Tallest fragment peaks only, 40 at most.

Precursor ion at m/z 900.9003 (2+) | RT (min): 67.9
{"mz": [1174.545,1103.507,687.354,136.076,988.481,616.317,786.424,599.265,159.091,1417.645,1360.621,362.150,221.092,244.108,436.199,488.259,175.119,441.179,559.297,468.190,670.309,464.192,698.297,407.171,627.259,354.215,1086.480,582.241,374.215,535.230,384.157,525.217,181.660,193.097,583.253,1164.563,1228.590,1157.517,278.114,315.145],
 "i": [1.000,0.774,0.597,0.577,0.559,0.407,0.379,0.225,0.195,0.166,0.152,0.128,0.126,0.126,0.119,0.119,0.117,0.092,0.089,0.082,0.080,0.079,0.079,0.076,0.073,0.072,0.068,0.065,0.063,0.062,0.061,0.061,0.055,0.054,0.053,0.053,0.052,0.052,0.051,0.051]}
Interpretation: YGYGWADSDVAGANAQR [0.99]
Modifications: none | Molecular formula: C78H109N23O27 | Calculated monoisotopic mass: 1799.7863 Da | Matched intensity: 88% | Backbone bonds with an ion: 13 of 16 | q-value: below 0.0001 | Protein: Iron-sulfur cluster assembly SufBD family protein Rv1461 (Rv1461, P9WFP7) | Position in protein: 32-48 | Taxon: Mycobacterium tuberculosis | Measured neutral mass: 1799.786 Da | Order taken from the database: Y1-G2, S8-D9, A15-Q16
Annotation:
| m/z | ion |
|---|---|
| 1174.545 | y12 |
| 1103.507 | y11 |
| 687.354 | y7 |
| 136.076 | Y immonium |
| 988.481 | y10 |
| 616.317 | y6 |
| 786.424 | y8 |
| 599.265 | a5 |
| 159.091 | W immonium |
| 1417.645 | y14 |
| 1360.621 | y13 |
| 221.092 | b2 |
| 244.108 | int. GW |
| 488.259 | y4 |
| 175.119 | y1 |
| 441.179 | b4 |
| 559.297 | y5 |
| 464.192 | int. GYGW |
| 698.297 | b6 |
| 407.171 | int. YGW |
| 627.259 | b5 |
| 1086.480 | y11-NH3 |
| 374.215 | y3 |
| 384.157 | b3 |
| 193.097 | a2 |
| 1157.517 | y12-NH3 |
| 278.114 | int. GYG |
| 315.145 | int. GWA |

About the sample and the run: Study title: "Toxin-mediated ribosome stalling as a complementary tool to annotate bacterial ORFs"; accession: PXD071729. Origin (species): Mycobacterium tuberculosis H37Rv. Enzyme used for proteolysis: trypsin. The peptides were measured on Orbitrap Eclipse.